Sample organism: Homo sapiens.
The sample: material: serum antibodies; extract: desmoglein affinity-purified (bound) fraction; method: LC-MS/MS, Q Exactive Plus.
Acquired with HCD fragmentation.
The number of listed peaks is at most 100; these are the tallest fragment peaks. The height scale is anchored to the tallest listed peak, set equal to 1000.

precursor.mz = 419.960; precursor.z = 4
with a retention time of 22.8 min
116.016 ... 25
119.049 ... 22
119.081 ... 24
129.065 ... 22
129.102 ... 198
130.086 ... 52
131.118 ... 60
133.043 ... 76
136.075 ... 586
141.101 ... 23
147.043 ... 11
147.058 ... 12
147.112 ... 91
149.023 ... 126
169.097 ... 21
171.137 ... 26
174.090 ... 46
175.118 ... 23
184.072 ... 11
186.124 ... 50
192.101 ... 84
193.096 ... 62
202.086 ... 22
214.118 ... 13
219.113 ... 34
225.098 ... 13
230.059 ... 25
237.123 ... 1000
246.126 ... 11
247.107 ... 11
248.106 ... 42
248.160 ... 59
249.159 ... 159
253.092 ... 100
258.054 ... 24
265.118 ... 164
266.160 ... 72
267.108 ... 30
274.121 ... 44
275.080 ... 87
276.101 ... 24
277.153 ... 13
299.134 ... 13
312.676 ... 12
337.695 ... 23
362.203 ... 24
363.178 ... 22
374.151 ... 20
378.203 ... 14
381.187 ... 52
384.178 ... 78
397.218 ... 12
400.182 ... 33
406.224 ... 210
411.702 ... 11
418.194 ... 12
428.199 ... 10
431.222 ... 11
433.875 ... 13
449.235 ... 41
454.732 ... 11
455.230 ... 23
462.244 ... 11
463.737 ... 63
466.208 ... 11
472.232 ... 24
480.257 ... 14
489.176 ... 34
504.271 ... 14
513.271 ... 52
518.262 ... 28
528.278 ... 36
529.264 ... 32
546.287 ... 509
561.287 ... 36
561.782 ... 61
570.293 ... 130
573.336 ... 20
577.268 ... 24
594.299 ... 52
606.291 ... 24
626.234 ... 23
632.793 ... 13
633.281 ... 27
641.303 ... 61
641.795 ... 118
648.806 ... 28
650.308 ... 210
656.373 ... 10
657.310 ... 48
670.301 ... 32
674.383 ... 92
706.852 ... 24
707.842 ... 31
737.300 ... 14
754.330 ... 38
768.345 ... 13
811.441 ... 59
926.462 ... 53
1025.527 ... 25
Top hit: TYIC(+57.02)NVN(+0.98)HKPSNTK - good
Mods: carbamidomethylation on C4 and deamidation on N7
Measured neutral mass: 1675.811 Da
Stretches of unproven order: T1-Y2
Explained peaks: y1-H2O 129.102 | y1-NH3 130.086 | imm. C(cam) 133.043 | imm. Y 136.075 | y1 147.112 | internal NV-CO 186.124 | internal NV 214.118 | internal N(+0.98)H-CO 225.098 | a2 237.123 | internal IC(+57.02)-CO 246.126 | b2-H2O 247.107 | y2 248.160 | internal YI-CO 249.159 | internal N(+0.98)H 253.092 | b2 265.118 | internal HK 266.160 | internal IC(+57.02) 274.121 | internal C(+57.02)N 275.080 | internal YI 277.153 | internal PSN 299.134 | y6²⁺ 337.695 | y3 362.203 | internal C(+57.02)NV 374.151 | b3 378.203 | internal N(+0.98)HK 381.187 | y7-H2O²⁺ 397.218 | internal PSNT 400.182 | y7²⁺ 406.224 | y4-H2O 431.222 | y11³⁺ 433.875 | y4 449.235 | y8-H2O²⁺ 454.732 | y8²⁺ 463.737 | internal VN(+0.98)HK 480.257 | internal C(+57.02)NVN(+0.98) 489.176 | y9-H2O²⁺ 504.271 | y9²⁺ 513.271 | y5-H2O 528.278 | y5-NH3 529.264 | y5 546.287 | y10-H2O²⁺ 561.287 | y10-NH3²⁺ 561.782 | y10²⁺ 570.293 | y11-H2O²⁺ 641.303 | y11-NH3²⁺ 641.795 | y11²⁺ 650.308 | y6-H2O 656.373 | y6 674.383 | y12²⁺ 706.852 | y7 811.441 | y8 926.462 | y9 1025.527